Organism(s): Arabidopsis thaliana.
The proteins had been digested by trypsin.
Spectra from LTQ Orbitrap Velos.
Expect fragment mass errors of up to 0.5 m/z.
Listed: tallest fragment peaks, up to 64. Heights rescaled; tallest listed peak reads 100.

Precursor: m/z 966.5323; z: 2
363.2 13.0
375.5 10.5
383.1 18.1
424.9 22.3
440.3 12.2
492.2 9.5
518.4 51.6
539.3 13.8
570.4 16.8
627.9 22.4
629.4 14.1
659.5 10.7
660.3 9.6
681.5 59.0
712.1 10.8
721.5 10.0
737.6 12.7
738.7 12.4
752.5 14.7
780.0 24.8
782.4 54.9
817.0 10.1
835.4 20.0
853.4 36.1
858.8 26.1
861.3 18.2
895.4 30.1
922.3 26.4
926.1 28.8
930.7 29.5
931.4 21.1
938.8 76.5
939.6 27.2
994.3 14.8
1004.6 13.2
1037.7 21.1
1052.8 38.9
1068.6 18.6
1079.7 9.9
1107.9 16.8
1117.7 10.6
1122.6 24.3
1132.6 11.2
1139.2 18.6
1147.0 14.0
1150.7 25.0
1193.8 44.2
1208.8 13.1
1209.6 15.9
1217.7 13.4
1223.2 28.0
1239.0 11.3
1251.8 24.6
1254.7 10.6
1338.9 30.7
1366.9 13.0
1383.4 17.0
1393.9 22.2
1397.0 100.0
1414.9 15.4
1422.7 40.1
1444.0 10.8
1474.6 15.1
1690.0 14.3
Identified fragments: {"518.4": "y4", "681.5": "y5", "782.4": "y6", "1122.6": "y9", "1193.8": "y10", "1393.9": "y12", "853.4": "y15 2+", "440.3": "b4", "539.3": "b5", "1037.7": "b10", "1150.7": "b11", "1251.8": "b12", "1414.9": "b13", "721.5": "b7-H2O", "1132.6": "b11-H2O"}
Shortlist:
* (+26)-EAVNVSLANLLTYPFVR (fairly confident)
PTMs: an acetaldehyde adduct on the N-terminus | Monoisotopic mass: 1931.0516 Da | Mass error: -0.8 ppm | Matched intensity: 29% | Cleavages seen: 9 of 16 | Observed mass: 1931.050 Da